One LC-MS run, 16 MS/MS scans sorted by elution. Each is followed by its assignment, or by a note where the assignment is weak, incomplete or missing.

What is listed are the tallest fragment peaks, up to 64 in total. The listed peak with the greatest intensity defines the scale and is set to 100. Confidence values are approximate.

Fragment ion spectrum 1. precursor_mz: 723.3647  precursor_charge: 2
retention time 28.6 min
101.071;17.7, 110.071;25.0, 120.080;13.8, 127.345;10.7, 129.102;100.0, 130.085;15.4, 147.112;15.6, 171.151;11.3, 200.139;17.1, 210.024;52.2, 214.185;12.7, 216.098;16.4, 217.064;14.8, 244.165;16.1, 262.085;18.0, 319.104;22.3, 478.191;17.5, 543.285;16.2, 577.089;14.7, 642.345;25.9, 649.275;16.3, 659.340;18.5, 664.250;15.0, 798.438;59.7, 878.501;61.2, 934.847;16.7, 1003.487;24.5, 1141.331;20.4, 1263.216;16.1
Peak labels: 147.112 -> y1, 244.165 -> y2, 543.285 -> y5, 642.345 -> y6, 798.438 -> y8, 262.085 -> b2, 319.104 -> b3, 129.102 -> y1-H2O, 130.085 -> y1-NH3, 101.071 -> Imm-Q
Best candidate: M[Oxidation]NGQTVGVVGNQPK as its M+1 isotope
Reliability: high, 99%

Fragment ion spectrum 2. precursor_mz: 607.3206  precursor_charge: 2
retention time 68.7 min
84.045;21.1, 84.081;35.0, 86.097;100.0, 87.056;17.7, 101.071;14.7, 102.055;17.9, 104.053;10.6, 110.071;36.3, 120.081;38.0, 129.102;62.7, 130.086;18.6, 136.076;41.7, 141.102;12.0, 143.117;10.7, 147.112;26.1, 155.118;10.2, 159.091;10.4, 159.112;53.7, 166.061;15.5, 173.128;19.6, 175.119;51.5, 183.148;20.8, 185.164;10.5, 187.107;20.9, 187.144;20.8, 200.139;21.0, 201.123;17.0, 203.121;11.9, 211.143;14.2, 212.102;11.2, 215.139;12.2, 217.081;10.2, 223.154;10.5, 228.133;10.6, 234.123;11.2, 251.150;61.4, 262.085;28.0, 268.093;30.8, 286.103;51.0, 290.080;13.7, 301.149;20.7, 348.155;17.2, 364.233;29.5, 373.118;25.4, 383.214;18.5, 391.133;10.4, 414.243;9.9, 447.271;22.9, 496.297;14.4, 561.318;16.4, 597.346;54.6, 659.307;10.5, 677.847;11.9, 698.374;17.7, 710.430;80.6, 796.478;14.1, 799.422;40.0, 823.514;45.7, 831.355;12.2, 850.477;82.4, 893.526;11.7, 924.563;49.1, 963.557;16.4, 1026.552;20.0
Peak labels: -
Best candidate: not identified

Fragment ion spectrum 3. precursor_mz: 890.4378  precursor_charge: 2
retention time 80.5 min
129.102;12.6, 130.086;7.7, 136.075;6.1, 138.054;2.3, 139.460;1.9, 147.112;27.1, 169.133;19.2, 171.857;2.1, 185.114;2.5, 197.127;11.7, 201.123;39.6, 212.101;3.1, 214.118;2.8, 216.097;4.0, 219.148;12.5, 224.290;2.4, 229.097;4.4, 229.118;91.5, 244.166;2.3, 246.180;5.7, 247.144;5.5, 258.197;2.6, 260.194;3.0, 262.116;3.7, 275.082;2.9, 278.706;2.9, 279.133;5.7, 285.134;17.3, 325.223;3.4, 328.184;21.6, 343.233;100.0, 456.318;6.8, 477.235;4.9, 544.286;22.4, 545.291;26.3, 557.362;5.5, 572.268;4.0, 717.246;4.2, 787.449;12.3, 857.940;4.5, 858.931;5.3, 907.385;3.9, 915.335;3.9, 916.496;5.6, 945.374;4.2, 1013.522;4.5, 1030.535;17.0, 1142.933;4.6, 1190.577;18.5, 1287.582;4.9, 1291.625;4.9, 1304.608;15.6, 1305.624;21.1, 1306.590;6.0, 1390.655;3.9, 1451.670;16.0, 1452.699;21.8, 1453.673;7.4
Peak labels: 147.112 -> y1, 246.180 -> y2, 343.233 -> y3, 456.318 -> y4, 557.362 -> y5, 787.449 -> y7, 916.496 -> y8, 1030.535 -> y9, 1190.577 -> y10, 1304.608 -> y11, 1451.670 -> y12, 229.118 -> b2, 328.184 -> b3, 129.102 -> y1-H2O, 130.086 -> y1-NH3, 325.223 -> y3-H2O, 1013.522 -> y9-NH3, 1287.582 -> y11-NH3, 572.268 -> b5-NH3, 201.123 -> a2, 169.133 -> PV-CO internal, 197.127 -> PV internal, 219.148 -> VF-CO internal, 247.144 -> VF internal, 262.116 -> FN internal, 275.082 -> NC[Carbamidomethyl] internal
Best candidate: VEVFNC[Carbamidomethyl]NETETIPVK as its M+1 isotope
Reliability: high, 99%

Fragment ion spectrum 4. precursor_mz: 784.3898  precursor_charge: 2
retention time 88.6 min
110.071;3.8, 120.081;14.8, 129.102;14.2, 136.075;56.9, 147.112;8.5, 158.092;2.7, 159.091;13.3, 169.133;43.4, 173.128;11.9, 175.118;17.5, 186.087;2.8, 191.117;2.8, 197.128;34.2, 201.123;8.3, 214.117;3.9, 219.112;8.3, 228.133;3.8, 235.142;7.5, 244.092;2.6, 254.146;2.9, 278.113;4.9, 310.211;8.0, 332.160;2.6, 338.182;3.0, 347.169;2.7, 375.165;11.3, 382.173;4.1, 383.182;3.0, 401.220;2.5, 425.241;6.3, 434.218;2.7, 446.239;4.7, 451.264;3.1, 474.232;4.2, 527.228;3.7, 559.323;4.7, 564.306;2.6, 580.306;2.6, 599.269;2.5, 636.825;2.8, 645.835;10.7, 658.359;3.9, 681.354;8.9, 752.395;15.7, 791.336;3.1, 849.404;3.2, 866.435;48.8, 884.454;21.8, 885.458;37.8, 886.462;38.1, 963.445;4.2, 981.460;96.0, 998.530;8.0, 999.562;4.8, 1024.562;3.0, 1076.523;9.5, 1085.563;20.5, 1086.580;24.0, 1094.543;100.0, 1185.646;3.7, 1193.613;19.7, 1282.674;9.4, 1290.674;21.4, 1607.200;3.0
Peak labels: 175.118 -> y1, 338.182 -> y2, 451.264 -> y3, 580.306 -> y4, 681.354 -> y5, 752.395 -> y6, 866.435 -> y7, 981.460 -> y8, 1094.543 -> y9, 1193.613 -> y10, 1290.674 -> y11, 645.835 -> y11++, 278.113 -> b3, 375.165 -> b4, 474.232 -> b5, 158.092 -> y1-NH3, 849.404 -> y7-NH3, 963.445 -> y8-H2O, 636.825 -> y11-H2O++, 347.169 -> a4, 446.239 -> a5, 169.133 -> PV-CO internal, 186.087 -> NA internal, 197.128 -> PV internal, 310.211 -> PVL internal, 425.241 -> PVLN[Deamidated] internal, 136.075 -> Imm-Y
Best candidate: GGYPVLN[Deamidated]NATEIYR
Reliability: high, 99%

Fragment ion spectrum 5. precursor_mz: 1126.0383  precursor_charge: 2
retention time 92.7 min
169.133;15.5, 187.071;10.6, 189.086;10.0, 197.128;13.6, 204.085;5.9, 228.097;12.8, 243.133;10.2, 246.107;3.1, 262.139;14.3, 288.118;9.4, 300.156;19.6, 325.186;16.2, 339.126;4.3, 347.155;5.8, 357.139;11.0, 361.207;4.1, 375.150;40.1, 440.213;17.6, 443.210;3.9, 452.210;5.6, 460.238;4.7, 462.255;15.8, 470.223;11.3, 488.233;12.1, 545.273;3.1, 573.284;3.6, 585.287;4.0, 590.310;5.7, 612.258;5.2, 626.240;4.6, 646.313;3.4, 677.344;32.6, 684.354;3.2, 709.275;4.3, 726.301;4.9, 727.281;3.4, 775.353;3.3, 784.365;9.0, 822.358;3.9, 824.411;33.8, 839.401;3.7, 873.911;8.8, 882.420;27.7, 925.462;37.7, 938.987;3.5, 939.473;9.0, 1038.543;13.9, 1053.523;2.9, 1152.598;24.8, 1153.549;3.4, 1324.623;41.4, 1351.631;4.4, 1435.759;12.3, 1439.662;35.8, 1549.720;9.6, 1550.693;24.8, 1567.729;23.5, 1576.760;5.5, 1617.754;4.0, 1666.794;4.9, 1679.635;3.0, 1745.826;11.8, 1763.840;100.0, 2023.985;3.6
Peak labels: 262.139 -> y2, 361.207 -> y3, 462.255 -> y4, 590.310 -> y5, 677.344 -> y6, 824.411 -> y7, 925.462 -> y8, 1038.543 -> y9, 1152.598 -> y10, 1324.623 -> y12, 1439.662 -> y13, 1567.729 -> y14, 784.365 -> y14++, 1666.794 -> y15, 1763.840 -> y16, 882.420 -> y16++, 189.086 -> b2, 246.107 -> b3, 375.150 -> b4, 488.233 -> b5, 585.287 -> b6, 684.354 -> b7, 573.284 -> y5-NH3, 1549.720 -> y14-H2O, 1550.693 -> y14-NH3, 775.353 -> y14-H2O++, 1745.826 -> y16-H2O, 873.911 -> y16-NH3++, 228.097 -> b3-H2O, 357.139 -> b4-H2O, 470.223 -> b5-H2O, 347.155 -> a4, 460.238 -> a5, 169.133 -> PV-CO internal, 187.071 -> GE internal, 197.128 -> PV internal, 243.133 -> EL internal, 288.118 -> TGE internal, 300.156 -> GEL internal, 325.186 -> PVQ internal, 440.213 -> PVQD internal, 612.258 -> PVQDGD internal
Best candidate: STGELPVQDGDNLTFSQTVDK
Reliability: high, 99%

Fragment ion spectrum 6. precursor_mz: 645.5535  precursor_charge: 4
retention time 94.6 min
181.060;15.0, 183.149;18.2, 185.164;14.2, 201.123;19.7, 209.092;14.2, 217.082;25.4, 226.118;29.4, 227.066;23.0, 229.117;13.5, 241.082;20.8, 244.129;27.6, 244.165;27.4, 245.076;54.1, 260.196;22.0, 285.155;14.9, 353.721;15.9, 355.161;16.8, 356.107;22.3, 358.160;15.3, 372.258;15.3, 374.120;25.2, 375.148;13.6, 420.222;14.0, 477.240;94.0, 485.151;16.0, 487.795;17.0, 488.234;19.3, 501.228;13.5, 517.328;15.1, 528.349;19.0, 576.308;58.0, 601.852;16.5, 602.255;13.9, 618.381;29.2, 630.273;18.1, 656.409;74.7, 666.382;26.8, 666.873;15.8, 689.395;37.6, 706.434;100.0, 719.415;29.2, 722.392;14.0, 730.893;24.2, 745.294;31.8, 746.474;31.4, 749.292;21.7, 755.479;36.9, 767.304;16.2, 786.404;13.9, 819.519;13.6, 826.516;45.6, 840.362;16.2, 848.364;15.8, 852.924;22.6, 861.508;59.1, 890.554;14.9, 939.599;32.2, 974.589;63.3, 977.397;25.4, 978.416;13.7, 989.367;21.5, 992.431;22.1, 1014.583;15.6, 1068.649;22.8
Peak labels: 260.196 -> y2, 517.328 -> y5, 618.381 -> y6, 746.474 -> y7, 861.508 -> y8, 974.589 -> y9, 487.795 -> y9++, 601.852 -> y11++, 666.382 -> y12++, 730.893 -> y13++, 852.924 -> y15++, 244.129 -> b2, 501.228 -> b4, 630.273 -> b5, 745.294 -> b6, 989.367 -> b8, 722.392 -> y13-NH3++, 786.404 -> y14-H2O++, 226.118 -> b2-H2O, 355.161 -> b3-H2O, 356.107 -> EDE-H2O internal, 358.160 -> EDI internal, 374.120 -> EDE internal
Best candidate: DKEQEDEDEEEDIIDKTGTVLK as its M+1 isotope
Reliability: high, 99%

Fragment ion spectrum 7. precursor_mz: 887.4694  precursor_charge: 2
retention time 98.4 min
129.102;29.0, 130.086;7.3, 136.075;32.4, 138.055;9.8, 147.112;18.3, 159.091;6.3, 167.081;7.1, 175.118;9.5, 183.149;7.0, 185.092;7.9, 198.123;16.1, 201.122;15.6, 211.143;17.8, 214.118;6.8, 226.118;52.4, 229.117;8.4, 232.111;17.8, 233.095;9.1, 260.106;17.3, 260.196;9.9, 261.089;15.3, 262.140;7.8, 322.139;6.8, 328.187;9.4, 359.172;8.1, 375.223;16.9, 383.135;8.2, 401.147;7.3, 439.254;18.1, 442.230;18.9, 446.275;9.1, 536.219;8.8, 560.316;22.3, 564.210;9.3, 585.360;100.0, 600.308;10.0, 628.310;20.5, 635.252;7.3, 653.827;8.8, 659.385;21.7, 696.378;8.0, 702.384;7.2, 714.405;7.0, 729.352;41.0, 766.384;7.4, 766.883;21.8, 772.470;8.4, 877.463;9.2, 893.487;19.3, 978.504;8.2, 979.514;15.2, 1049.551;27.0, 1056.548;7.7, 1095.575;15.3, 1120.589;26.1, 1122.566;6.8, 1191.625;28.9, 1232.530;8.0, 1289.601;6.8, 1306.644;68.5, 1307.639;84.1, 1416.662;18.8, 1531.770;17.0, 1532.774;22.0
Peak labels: 147.112 -> y1, 893.487 -> y7, 1306.644 -> y11, 653.827 -> y11++, 1531.770 -> y13, 766.384 -> y13++, 129.102 -> y1-H2O, 130.086 -> y1-NH3, 1289.601 -> y11-NH3, 766.883 -> y13++ 13C, 1307.639 -> y11 13C, 1532.774 -> y13 13C
Best candidate: KIPQPDSNPFNQLFK as its M+1 isotope
Reliability: medium, 65%
Alternatives: anything else (very low, 35%)

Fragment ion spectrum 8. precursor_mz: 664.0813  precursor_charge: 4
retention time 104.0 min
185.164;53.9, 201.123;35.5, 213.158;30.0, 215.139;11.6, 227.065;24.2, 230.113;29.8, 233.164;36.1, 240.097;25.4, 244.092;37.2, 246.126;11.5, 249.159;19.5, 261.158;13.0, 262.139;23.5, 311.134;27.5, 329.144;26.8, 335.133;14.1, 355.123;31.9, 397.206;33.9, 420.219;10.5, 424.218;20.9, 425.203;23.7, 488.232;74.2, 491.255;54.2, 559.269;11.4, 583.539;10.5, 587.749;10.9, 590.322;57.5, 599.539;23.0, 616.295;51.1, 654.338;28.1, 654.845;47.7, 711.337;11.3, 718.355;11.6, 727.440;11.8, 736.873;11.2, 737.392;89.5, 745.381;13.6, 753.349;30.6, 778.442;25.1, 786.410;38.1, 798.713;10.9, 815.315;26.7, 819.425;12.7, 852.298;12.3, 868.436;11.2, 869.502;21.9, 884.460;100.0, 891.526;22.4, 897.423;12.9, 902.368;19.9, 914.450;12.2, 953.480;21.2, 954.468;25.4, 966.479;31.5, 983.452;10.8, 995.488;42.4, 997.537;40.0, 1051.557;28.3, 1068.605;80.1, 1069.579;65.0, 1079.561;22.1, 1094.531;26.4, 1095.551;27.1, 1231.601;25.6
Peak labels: 262.139 -> y2, 488.232 -> y4, 559.269 -> y5, 616.295 -> y6, 753.349 -> y7, 1094.531 -> y10, 1231.601 -> y11, 736.873 -> y13++, 786.410 -> y14++, 953.480 -> y17++, 213.158 -> b2, 185.164 -> a2, 335.133 -> YGN internal
Best candidate: LVQDQYGNYVIQHVLEHGAPEDK as its M+1 isotope
Reliability: fairly high, 90%

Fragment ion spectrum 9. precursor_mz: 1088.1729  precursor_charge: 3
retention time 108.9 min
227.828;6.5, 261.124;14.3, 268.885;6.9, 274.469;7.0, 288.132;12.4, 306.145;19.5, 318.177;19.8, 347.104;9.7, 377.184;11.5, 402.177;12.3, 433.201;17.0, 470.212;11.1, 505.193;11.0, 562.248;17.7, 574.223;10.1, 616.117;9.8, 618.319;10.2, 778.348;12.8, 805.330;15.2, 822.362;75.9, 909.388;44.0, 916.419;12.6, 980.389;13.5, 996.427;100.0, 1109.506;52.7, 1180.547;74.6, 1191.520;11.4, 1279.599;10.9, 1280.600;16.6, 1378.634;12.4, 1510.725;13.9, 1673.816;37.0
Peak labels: 318.177 -> y3, 433.201 -> y4, 562.248 -> y5, 822.362 -> y7, 909.388 -> y8, 996.427 -> y9, 1109.506 -> y10, 1180.547 -> y11, 1279.599 -> y12, 306.145 -> b3, 377.184 -> b4, 618.319 -> b6, 778.348 -> b7, 805.330 -> y7-NH3, 288.132 -> b3-H2O, 261.124 -> PY internal, 402.177 -> LQC[Carbamidomethyl] internal, 505.193 -> PYED internal, 1280.600 -> y12 13C
Best candidate: FGTALQC[Carbamidomethyl]IGDINKDGYNDVAISSPYEDNGK as its M+1 isotope
Reliability: medium, 80%
Alternatives: anything else (very low, 20%)

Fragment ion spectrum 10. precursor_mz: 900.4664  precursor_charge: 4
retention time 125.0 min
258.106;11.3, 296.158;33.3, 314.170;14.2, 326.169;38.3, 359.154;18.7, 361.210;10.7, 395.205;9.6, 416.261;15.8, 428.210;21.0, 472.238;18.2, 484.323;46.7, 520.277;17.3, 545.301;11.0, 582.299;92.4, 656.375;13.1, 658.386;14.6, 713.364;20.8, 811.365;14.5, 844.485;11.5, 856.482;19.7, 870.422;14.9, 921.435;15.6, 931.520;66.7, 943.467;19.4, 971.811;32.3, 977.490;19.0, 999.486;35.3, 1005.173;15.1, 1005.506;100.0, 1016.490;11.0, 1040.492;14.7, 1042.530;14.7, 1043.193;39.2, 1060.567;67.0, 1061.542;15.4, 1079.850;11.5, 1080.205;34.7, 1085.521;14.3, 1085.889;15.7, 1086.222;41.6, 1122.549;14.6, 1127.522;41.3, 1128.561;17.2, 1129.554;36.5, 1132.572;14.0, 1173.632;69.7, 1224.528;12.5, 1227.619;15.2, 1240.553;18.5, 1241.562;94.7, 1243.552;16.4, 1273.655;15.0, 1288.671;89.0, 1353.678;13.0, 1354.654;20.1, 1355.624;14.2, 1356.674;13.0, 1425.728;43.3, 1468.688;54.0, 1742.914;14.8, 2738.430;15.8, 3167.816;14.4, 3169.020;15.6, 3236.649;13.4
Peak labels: 416.261 -> y3, 545.301 -> y4, 658.386 -> y5, 844.485 -> y7, 931.520 -> y8, 1060.567 -> y9, 1173.632 -> y10, 1288.671 -> y11, 1425.728 -> y12, 713.364 -> y12++, 1356.674 -> y23++, 1005.173 -> y26+++, 1128.561 -> y29+++, 472.238 -> b4, 3236.649 -> y28-H2O, 326.169 -> b3-H2O, 359.154 -> TEQ internal, 1005.506 -> y26+++ 13C
Best candidate: LTEQITSLTEDRENLLTSQHDLESSVLELQR as its M+1 isotope
Reliability: fairly high, 90%

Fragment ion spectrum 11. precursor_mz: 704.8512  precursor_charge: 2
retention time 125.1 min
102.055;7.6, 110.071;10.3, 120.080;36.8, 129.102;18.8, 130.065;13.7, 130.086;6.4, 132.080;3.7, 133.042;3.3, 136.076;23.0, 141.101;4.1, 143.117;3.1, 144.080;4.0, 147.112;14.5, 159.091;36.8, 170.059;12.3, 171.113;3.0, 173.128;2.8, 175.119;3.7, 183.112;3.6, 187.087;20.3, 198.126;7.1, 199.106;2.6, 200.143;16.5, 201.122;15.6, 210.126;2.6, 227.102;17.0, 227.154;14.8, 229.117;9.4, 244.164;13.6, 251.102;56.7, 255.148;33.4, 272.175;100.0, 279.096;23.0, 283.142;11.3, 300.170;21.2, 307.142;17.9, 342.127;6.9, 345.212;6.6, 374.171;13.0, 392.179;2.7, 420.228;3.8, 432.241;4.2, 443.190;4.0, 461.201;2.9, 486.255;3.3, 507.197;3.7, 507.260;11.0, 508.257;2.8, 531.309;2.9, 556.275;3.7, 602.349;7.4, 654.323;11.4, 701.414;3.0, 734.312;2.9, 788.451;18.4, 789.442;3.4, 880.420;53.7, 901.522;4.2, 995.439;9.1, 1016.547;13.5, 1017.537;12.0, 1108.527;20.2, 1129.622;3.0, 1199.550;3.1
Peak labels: 147.112 -> y1, 307.142 -> y2, 420.228 -> y3, 507.260 -> y4, 654.323 -> y5, 880.420 -> y7, 995.439 -> y8, 1108.527 -> y9, 300.170 -> b2, 129.102 -> y1-H2O, 130.086 -> y1-NH3, 272.175 -> a2, 173.128 -> SI-CO internal, 183.112 -> SI-H2O internal, 199.106 -> PE-CO internal, 201.122 -> SI internal, 227.102 -> PE internal, 229.117 -> LD internal, 342.127 -> DPE internal, 374.171 -> PEF internal, 461.201 -> PEFS internal, 734.312 -> PEFSIC[Carbamidomethyl] internal, 102.055 -> Imm-E, 120.080 -> Imm-F, 133.042 -> Imm-C(cam), 159.091 -> Imm-W
Best candidate: WILDPEFSIC[Carbamidomethyl]K as its M+1 isotope
Reliability: high, 99%

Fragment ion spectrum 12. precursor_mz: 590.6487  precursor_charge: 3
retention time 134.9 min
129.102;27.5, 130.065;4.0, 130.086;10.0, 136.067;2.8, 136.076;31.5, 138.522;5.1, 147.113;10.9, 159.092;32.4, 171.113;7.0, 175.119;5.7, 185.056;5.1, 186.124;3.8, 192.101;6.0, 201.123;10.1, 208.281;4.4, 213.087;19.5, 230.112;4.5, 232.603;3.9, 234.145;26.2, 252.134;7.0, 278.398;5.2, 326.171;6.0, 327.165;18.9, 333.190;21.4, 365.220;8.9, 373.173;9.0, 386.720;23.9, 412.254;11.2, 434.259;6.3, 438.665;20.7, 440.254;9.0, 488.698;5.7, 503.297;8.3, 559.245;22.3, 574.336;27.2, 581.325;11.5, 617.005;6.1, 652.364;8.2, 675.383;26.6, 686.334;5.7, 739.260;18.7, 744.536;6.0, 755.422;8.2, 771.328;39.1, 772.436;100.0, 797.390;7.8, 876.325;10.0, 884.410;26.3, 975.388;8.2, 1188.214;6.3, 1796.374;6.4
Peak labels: 147.113 -> y1, 333.190 -> y2, 503.297 -> y4, 574.336 -> y5, 675.383 -> y6, 772.436 -> y7, 386.720 -> y7++, 373.173 -> b3, 559.245 -> b4, 771.328 -> b6, 884.410 -> b7, 129.102 -> y1-H2O, 130.086 -> y1-NH3, 755.422 -> y7-NH3, 434.259 -> y8-H2O++, 171.113 -> GL internal, 213.087 -> PD internal, 230.112 -> TAG internal, 326.171 -> PDL internal, 327.165 -> PTAG internal, 159.092 -> Imm-W
Best candidate: DKEWPDLLPTAGLWK as its M+1 isotope
Reliability: high, 99%

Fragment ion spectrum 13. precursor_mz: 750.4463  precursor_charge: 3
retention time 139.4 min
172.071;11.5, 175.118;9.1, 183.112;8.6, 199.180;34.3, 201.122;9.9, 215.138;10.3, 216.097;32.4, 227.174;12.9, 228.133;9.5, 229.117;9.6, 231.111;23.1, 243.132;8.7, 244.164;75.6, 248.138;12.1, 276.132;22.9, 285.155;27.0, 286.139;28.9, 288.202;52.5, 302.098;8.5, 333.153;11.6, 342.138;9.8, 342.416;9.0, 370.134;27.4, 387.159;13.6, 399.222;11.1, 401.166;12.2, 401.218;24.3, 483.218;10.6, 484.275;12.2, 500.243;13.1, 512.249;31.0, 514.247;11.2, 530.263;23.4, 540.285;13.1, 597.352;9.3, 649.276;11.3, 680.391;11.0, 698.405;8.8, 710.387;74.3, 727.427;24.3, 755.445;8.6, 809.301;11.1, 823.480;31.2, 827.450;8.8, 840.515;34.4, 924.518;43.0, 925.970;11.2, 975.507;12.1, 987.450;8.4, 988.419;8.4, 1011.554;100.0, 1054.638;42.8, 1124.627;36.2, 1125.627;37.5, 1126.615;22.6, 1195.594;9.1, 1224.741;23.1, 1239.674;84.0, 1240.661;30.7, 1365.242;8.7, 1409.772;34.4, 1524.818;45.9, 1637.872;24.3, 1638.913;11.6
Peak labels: 175.118 -> y1, 288.202 -> y2, 540.285 -> y4, 710.387 -> y6, 823.480 -> y7, 924.518 -> y8, 1011.554 -> y9, 1124.627 -> y10, 1239.674 -> y11, 1409.772 -> y13, 1524.818 -> y14, 1637.872 -> y15, 183.112 -> b2-NH3, 286.139 -> IDG internal, 399.222 -> IIDG internal, 401.166 -> DGID internal, 1125.627 -> y10 13C
Best candidate: AKGKIIIDGIDISTIGLHDLR as its M+1 isotope
Reliability: fairly high, 90%

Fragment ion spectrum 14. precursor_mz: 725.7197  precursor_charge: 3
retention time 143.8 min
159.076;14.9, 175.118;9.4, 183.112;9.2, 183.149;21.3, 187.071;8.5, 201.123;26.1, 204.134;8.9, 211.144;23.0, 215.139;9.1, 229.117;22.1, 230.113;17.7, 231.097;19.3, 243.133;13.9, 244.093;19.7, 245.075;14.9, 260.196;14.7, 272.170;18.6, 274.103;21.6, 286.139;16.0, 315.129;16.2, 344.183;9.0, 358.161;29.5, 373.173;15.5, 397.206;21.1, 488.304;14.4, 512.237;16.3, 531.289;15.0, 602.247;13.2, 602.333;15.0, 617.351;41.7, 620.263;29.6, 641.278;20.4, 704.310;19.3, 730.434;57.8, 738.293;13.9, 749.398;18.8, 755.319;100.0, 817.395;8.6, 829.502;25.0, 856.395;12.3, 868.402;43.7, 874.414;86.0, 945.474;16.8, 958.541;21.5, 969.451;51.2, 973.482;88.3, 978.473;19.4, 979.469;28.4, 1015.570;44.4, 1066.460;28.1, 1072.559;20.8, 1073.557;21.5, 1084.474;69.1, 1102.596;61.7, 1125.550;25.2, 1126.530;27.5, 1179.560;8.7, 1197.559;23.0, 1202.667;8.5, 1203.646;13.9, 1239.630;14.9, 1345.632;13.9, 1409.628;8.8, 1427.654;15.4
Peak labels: 260.196 -> y2, 488.304 -> y4, 617.351 -> y5, 730.434 -> y6, 829.502 -> y7, 958.541 -> y8, 1015.570 -> y9, 1102.596 -> y10, 704.310 -> b6, 817.395 -> b7, 874.414 -> b8, 973.482 -> b9, 1072.559 -> b10, 1345.632 -> b13, 856.395 -> b8-H2O, 274.103 -> SGE internal, 286.139 -> GEV internal, 358.161 -> DEL internal, 373.173 -> VSGE internal, 1073.557 -> b10 13C
Best candidate: KTTEDELGVVSGEVIEDILK as its M+1 isotope
Reliability: high, 99%

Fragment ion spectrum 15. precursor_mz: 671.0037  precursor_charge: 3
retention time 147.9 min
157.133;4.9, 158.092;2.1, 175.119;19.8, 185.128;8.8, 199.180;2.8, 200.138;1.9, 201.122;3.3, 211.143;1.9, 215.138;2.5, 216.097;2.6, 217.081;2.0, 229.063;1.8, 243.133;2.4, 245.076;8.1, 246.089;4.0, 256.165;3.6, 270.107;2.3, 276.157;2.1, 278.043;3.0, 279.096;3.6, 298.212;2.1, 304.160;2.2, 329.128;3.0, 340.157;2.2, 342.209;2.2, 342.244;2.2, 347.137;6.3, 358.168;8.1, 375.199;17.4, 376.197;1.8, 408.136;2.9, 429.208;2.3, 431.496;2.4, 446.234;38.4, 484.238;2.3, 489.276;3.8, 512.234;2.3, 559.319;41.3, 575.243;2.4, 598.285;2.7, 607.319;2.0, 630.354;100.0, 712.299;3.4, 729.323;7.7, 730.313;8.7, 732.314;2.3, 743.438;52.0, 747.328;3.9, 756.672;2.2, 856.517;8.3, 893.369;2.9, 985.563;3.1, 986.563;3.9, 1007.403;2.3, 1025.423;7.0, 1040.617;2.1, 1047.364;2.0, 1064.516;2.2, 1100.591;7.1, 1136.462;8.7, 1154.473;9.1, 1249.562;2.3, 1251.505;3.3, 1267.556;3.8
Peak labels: 175.119 -> y1, 304.160 -> y2, 375.199 -> y3, 446.234 -> y4, 559.319 -> y5, 630.354 -> y6, 743.438 -> y7, 856.517 -> y8, 985.563 -> y9, 1100.591 -> y10, 246.089 -> b2, 347.137 -> b3, 575.243 -> b5, 747.328 -> b7, 1025.423 -> b9, 1154.473 -> b10, 1267.556 -> b11, 158.092 -> y1-NH3, 358.168 -> y3-NH3, 429.208 -> y4-NH3, 229.063 -> b2-NH3, 329.128 -> b3-H2O, 729.323 -> b7-H2O, 730.313 -> b7-NH3, 893.369 -> b8-NH3, 1007.403 -> b9-H2O, 1136.462 -> b10-H2O, 157.133 -> IA-CO internal, 185.128 -> IA internal, 215.138 -> TL internal, 216.097 -> NT internal, 217.081 -> DT internal, 243.133 -> EL internal, 245.076 -> DE internal, 256.165 -> ALA internal, 279.096 -> YD internal, 298.212 -> LIA internal, 408.136 -> YDE internal, 986.563 -> y9 13C
Best candidate: MNTLDTAYDELIALAAER as its M+1 isotope
Reliability: high, 99%

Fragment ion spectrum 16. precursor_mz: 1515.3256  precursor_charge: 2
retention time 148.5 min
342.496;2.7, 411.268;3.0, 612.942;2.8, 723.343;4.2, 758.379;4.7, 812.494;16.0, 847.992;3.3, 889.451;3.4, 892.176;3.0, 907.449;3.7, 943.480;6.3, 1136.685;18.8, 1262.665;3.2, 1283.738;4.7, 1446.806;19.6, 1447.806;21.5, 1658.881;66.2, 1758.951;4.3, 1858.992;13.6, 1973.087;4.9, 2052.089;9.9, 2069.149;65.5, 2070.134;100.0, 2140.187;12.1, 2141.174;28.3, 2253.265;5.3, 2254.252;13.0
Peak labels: 812.494 -> y7, 1136.685 -> y10, 1283.738 -> y11, 1446.806 -> y12, 1658.881 -> y14, 1858.992 -> y16, 2069.149 -> y18, 2140.187 -> y19, 2253.265 -> y20, 889.451 -> b9, 2052.089 -> y18-NH3, 758.379 -> b8-H2O, 943.480 -> b10-NH3, 1447.806 -> y12 13C, 2141.174 -> y19 13C, 2254.252 -> y20 13C
Best candidate: TTSATNSLLAPITVPDYFPNLPVLTINR as its M+1 isotope
Reliability: fairly high, 90%

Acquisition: Species: Mytilus edulis. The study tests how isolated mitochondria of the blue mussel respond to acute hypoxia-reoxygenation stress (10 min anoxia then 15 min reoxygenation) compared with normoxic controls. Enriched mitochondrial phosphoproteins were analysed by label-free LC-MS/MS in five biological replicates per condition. Experimental condition: material: digestive gland mitochondria; extract: phosphoprotein enrichment; treatment: hypoxia-reoxygenation (10 min anoxia, 15 min reoxygenation). enzyme=trypsin. Instrument = Q Exactive.